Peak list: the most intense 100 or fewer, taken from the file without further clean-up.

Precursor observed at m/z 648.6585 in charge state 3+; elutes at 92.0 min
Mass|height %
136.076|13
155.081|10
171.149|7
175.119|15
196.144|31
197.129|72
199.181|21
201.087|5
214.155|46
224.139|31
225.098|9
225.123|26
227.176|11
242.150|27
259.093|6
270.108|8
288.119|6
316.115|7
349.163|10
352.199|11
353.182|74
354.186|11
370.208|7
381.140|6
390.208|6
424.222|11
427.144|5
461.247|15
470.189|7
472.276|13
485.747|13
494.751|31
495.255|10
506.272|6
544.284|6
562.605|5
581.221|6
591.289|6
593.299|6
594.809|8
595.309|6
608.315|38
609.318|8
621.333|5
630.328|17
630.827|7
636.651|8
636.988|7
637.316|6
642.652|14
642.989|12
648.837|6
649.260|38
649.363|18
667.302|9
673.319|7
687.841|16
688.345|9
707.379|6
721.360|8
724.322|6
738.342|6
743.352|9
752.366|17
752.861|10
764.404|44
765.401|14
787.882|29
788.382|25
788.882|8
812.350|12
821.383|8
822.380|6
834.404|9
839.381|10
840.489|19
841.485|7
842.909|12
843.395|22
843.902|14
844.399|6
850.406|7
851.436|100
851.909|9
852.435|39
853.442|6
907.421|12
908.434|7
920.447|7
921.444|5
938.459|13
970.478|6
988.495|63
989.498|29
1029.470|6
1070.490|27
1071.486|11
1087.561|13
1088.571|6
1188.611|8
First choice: QLQAEDATVHSGVFATNR
Conf.: firm
Mods: none; Elemental formula: C82H130N26O29; Intensity explained: 68%; Bonds covered: 15 of 17; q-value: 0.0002; Precursor neutral mass: 1942.954 Da; Stretches of unproven order: Q1-L2, T16-N17
Fragment assignments: 851.44 y8 | 353.18 b3-NH3 | 988.50 y9 | 214.16 a2 | 764.40 y7 | 852.44 y8 13C | 608.32 y5 | 494.75 y9^2 | 224.14 b2-H2O | 787.88 y15^2 | 989.50 y9 13C | 242.15 b2 | 225.12 b2-NH3 | 788.38 y15^2 13C | 843.40 y16-NH3^2 | 630.33 y12^2 | 752.37 y14^2 | 687.84 y13^2 | 175.12 y1 | 461.25 y4 | 642.65 parent-H2O^3 | 843.90 y16-NH3^2 13C | 485.75 y9-H2O^2 | 938.46 b9-H2O | 1087.56 y10 | 642.99 parent-H2O^3 13C | 842.91 y16-H2O^2 | 424.22 b4-NH3 | 352.20 b3-H2O | 354.19 b3-NH3 13C | 495.26 y9^2 13C | 839.38 b8-H2O | 752.86 y14^2 13C | 743.35 y14-H2O^2 | 688.35 y13^2 13C | 667.30 b6-H2O | 834.40 y8-NH3 | 851.91 y16^2 | 225.10 int. HS | 609.32 y5 13C | 594.81 y11^2 | 1188.61 y11 | 270.11 int. DAT-H2O | 788.88 y15^2 13C2 | 370.21 b3 | 316.12 int. AED | 630.83 y12^2 13C | 288.12 int. DAT | 853.44 y8 13C2 | 707.38 y6 | 591.29 y5-NH3 | 1088.57 y10 13C | 738.34 b7-H2O | 390.21 y3 | 844.40 y16-NH3^2 13C2 | 595.31 y11^2 13C | 544.28 y10^2 | 970.48 y9-H2O | 201.09 int. AE

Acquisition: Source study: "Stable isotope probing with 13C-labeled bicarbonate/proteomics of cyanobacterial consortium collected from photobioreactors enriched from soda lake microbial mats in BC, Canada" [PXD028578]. The sample was taken from Phormidium sp. OSCR. Sample details: material: cell pellet; treatment: 13C-bicarbonate (2% 13C); setting: stirred photobioreactor, 16:8 h light:dark. Peptides were generated by digestion with trypsin. Recorded with HCD fragmentation (instrument: Q Exactive).